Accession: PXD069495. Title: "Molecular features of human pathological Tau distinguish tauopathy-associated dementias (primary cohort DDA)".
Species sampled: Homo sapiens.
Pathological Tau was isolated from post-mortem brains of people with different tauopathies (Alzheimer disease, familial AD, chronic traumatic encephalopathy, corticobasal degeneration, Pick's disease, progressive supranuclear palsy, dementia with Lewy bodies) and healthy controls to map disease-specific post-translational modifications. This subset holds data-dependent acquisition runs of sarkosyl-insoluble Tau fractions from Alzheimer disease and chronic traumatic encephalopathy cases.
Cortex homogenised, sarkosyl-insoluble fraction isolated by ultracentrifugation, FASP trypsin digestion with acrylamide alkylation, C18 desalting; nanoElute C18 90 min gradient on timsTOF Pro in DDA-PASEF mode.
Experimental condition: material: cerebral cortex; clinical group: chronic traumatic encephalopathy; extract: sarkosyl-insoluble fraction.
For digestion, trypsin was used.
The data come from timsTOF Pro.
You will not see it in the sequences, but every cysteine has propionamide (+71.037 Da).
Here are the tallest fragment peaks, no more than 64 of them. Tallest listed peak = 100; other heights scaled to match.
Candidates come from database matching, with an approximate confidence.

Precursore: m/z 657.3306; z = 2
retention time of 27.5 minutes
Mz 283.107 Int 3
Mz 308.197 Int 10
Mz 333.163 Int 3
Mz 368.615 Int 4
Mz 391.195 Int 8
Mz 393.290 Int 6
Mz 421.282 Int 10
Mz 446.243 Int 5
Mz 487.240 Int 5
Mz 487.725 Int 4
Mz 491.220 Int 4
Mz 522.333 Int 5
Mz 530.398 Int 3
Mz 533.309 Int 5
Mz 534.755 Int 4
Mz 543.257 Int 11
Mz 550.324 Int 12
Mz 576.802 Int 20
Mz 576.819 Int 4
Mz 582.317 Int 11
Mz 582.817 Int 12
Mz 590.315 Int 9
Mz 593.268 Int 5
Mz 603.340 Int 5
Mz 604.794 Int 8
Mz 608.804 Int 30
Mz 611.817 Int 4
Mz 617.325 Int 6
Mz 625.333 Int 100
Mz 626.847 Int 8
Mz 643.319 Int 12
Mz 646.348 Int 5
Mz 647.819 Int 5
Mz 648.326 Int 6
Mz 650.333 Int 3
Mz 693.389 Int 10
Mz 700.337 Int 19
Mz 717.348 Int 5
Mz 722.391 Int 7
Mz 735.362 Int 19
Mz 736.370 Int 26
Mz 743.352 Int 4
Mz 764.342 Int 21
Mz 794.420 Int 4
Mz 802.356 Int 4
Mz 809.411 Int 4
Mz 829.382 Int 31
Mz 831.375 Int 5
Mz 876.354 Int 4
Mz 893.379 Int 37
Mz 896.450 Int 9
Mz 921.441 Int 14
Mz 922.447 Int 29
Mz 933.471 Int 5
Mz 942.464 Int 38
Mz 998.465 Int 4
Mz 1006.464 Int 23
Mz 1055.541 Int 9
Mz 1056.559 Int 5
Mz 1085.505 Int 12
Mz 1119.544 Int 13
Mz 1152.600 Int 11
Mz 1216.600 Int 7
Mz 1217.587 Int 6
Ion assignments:
- y5, 593.268
- y7, 764.342
- y8, 893.379
- y9, 1006.464
- y10, 1119.544
- y11, 1216.600
- y11(2+), 608.804
- b3, 308.197
- b4, 421.282
- b5, 550.324
- y6-CH4SO, 643.319
- y7-CH4SO, 700.337
- y8-CH4SO, 829.382
- y8-NH3, 876.354
- y9-CH4SO, 942.464
- y11-CH4SO, 1152.600
- y11-CH4SO(2+), 576.802
- b9-CH4SO, 933.471
- a5, 522.333
- parent-CH4SO(2+), 625.333
- parent-H2O(2+), 648.326
Rank 1: PPIIEGNM(ox)EAAR
Match probability: 99%
Mods: oxidation on M8 | Chemical formula: C55H92N16O19S | Monoisotopic mass: 1312.6445 Da | Share of listed intensity explained: 56% | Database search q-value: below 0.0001 | Source protein: Contactin-1 (CNTN1, Q12860) | Position in protein: 656-667 | Precursor neutral mass: 1312.647 Da